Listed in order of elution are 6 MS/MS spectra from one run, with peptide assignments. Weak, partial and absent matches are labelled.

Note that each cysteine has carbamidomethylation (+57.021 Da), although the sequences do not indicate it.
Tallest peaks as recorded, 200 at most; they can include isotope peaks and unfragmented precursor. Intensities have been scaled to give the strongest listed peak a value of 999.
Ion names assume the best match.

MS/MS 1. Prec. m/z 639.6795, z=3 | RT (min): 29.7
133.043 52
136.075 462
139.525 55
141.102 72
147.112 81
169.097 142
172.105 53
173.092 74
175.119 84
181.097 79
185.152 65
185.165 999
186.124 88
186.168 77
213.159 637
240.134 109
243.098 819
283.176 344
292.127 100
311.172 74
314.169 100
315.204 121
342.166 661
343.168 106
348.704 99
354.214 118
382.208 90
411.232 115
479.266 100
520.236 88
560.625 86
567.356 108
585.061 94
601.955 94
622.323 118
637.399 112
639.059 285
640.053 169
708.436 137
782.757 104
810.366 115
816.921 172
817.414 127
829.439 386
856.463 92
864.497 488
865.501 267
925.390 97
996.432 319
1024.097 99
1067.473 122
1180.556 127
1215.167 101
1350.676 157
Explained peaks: 147.11: y1 | 810.37: y8 | 925.39: y9 | 996.43: y10 | 1067.47: y11 | 1180.56: y12 | 1350.68: y14 | 816.92: y17++ | 213.16: b2 | 186.12: y2-H2O | 185.17: a2 | 283.18: int(PGK) | 354.21: int(APGK) | 186.17: a2 iso1
Matches: {"IVAPGKGILAADESTGTMGK with an M+1 precursor": 0.90}
Formula: C82H142N22O28S | Protein: Fructose-bisphosphate aldolase (ALDOB, O73866) | Position in protein: 23-42 | Species: Salmo salar | Order not fixed by the main ion series: I1-V2, P4-K6, G7-I8, E13-G19

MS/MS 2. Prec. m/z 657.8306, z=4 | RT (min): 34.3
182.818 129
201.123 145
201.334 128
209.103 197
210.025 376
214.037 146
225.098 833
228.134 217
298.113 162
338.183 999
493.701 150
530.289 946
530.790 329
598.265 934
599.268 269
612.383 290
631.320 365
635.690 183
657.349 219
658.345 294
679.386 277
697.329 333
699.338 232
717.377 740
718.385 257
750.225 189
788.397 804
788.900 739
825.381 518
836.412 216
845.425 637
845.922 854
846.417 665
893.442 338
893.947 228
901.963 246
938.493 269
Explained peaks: 717.38: y5 | 530.29: y8++ | 631.32: y10++ | 788.40: y14++ | 845.43: y15++ | 901.96: y16++ | 225.10: b2 | 338.18: b3 | 598.27: b5 | 697.33: b6 | 825.38: b7 | 836.41: y15-H2O++ | 893.44: y16-NH3++ | 201.12: int(SI) | 228.13: int(VQ) | 530.79: y8++ iso1 | 599.27: b5 iso1 | 718.39: y5 iso1 | 788.90: y14++ iso1 | 845.92: y15++ iso1 | 846.42: y15++ iso2 | 893.95: y16-NH3++ iso1
Matches: {"SHLMEVQLNGGSISDKVDWARER with an M+1 precursor": 0.90}
Formula: C111H179N35O37S | Order not fixed by the main ion series: S1-H2, M4-E5, G10-I13, S14-D15, K16-D18, W19-R23

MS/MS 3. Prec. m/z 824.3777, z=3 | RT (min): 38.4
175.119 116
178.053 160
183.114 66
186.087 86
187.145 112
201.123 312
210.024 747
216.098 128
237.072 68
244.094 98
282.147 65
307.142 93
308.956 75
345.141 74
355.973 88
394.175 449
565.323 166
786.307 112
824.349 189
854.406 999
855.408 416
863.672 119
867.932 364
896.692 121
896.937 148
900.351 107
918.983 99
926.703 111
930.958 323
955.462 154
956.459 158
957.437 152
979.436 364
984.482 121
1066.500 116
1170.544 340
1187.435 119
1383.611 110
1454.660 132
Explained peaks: 307.14: y2 | 394.18: y3 | 854.41: y7 | 955.46: y8 | 1170.54: y10 | 282.15: b3-H2O | 201.12: a2 | 186.09: int(AGG) | 244.09: int(GDA) | 855.41: y7 iso1 | 956.46: y8 iso1
Matches: {"EVANEGDAMVAGGVSQTPSYLSCK with an M+1 precursor": 0.55, "EVAN[+0.9840]EGDAMVAGGVSQTPSYLSCK": 0.05}
A deamidated peptide is hard to tell from a heavier isotope of the unmodified one.

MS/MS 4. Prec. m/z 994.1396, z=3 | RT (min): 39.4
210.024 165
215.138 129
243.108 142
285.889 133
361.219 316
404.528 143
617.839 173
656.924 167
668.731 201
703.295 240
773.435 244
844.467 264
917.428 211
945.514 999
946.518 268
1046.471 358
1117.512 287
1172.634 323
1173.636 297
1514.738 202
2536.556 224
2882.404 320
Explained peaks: 361.22: y3 | 773.44: y7 | 844.47: y8 | 945.51: y9 | 1172.63: y11 | 703.30: b6 | 917.43: b8 | 1046.47: b9 | 1117.51: b10 | 215.14: int(TL) | 243.11: int(QN) | 946.52: y9 iso1 | 1173.64: y11 iso1
Matches: {"SSQREDTLEACCGALQNLTANQGIVSR with an M+2 precursor": 0.90}
Formula: C118H200N40O46S2 | Protein: Plakophilin-1 (LOC106566027, A0A1S3LFK0) | Position in protein: 569-595 | Species: Salmo salar | Order not fixed by the main ion series: S1-D6, T7-L8, C11-Q16, N17-L18, N21-I24, V25-R27

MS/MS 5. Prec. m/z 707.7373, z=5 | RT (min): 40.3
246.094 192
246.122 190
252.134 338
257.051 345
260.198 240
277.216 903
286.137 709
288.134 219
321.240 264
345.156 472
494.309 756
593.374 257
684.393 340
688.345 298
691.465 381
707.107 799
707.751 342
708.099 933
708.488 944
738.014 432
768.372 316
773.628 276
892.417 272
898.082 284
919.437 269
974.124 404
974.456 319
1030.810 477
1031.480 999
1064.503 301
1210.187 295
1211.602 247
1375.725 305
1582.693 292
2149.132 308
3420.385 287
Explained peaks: 260.20: y2 | 494.31: y4 | 593.37: y5 | 688.35: y12++ | 768.37: y13++ | 898.08: y22+++ | 974.12: y24+++ | 1030.81: y26+++ | 345.16: b3 | 286.14: int(GID) | 974.46: y24+++ iso1
Matches: {"VNMVGIDIFTNKKYEDMCPSTHNMDVPHIK with an M+1 precursor": 0.50, "VNMVGIDIFTN[+0.9840]KKYEDMCPSTHNMDVPHIK": 0.40}
A deamidated peptide is hard to tell from a heavier isotope of the unmodified one.

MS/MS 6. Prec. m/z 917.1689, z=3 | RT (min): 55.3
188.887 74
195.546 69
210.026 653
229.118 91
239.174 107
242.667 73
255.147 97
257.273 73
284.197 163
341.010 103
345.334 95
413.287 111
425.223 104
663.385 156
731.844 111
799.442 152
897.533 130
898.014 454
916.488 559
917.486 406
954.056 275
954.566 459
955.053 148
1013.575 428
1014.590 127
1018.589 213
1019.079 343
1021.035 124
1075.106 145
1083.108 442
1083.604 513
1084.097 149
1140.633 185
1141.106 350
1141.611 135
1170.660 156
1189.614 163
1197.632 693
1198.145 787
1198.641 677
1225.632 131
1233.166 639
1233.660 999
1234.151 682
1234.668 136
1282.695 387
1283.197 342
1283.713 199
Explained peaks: 242.67: y4++ | 799.44: y8 | 1013.58: y10 | 663.39: y13++ | 897.53: y17++ | 954.06: y18++ | 1018.59: y19++ | 1083.11: y20++ | 1140.63: y21++ | 1197.63: y22++ | 1233.17: y23++ | 1282.70: y24++ | 284.20: b3 | 255.15: y2-NH3 | 954.57: y18++ iso1 | 1083.60: y20++ iso1 | 1084.10: y20++ iso2 | 1233.66: y23++ iso1 | 1234.15: y23++ iso2 | 1283.20: y24++ iso1
Matches: {"LAVANDEELNQLLRGVTISNGGVLPR with an M+1 precursor": 0.90}
Formula: C118H202N36O39 | Protein: Core histone macro-H2A (H2AW, B9EN25) | Position in protein: 83-108 | Species: Salmo salar | Order not fixed by the main ion series: L1-A2, N10-L13, R14-V16, T17-I18, S19-G22, V23-R26

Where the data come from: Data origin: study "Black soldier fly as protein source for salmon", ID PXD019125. The sample under study is from Salmo salar. The sample: material: skin mucus; time: 7 weeks of feeding. Digested with trypsin. How were the spectra acquired? On Q Exactive, using HCD.